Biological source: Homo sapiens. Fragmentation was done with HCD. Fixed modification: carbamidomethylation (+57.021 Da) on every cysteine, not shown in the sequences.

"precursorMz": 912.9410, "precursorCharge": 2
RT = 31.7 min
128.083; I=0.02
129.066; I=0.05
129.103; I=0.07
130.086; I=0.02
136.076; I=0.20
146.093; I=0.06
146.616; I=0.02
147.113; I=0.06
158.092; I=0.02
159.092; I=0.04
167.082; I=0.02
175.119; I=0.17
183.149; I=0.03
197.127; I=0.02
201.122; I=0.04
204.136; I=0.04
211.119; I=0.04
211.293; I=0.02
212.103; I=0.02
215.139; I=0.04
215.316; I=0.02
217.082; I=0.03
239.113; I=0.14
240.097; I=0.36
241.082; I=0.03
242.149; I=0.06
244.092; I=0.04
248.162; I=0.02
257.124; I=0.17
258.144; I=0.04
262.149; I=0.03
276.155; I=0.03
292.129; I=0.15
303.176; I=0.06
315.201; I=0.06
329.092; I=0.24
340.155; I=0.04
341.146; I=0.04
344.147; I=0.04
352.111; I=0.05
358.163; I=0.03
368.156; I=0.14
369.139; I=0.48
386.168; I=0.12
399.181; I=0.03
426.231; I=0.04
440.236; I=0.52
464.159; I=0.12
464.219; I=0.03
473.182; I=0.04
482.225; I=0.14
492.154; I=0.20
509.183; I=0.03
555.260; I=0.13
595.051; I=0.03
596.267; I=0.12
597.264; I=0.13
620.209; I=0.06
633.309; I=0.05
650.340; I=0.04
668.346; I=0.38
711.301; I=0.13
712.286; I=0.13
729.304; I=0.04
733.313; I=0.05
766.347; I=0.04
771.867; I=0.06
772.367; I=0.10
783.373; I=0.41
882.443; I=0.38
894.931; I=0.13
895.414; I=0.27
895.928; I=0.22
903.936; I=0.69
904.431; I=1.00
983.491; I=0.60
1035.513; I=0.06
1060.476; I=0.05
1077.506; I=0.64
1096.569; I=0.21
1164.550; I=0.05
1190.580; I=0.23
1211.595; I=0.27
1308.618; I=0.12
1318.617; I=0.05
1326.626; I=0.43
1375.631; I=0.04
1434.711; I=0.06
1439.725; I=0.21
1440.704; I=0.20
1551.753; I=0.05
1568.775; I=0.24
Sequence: QQELDDLTVDLDHQR
Match confidence: 99%
Other contenders: none in contention
Molecular formula: C75H121N23O30
Precursor error: +1.4 ppm
Matched intensity: 62%
Protein's organism: Homo sapiens
Precursor neutral mass: 1823.867 Da
Identified fragments: y1-NH3 = 158.092 | y1 = 175.119 | int. LT-H2O = 197.127 | int. TV = 201.122 | int. LT = 215.139 | b2-H2O = 239.113 | b2-NH3 = 240.097 | b2 = 257.124 | y2 = 303.176 | int. LDD = 344.147 | int. ELD = 358.163 | b3-H2O = 368.156 | b3-NH3 = 369.139 | b3 = 386.168 | y3 = 440.236 | b4-NH3 = 482.225 | y4 = 555.260 | b5-H2O = 596.267 | y5-H2O = 650.340 | y5 = 668.346 | b6-H2O = 711.301 | b6-NH3 = 712.286 | b6 = 729.304 | y6-NH3 = 766.347 | y6 = 783.373 | y7 = 882.443 | parent-H2O++ = 903.936 | parent-NH3++ = 904.431 | y8 = 983.491 | y9 = 1096.569 | y10 = 1211.595 | y11-H2O = 1308.618 | y11 = 1326.626 | y12 = 1439.725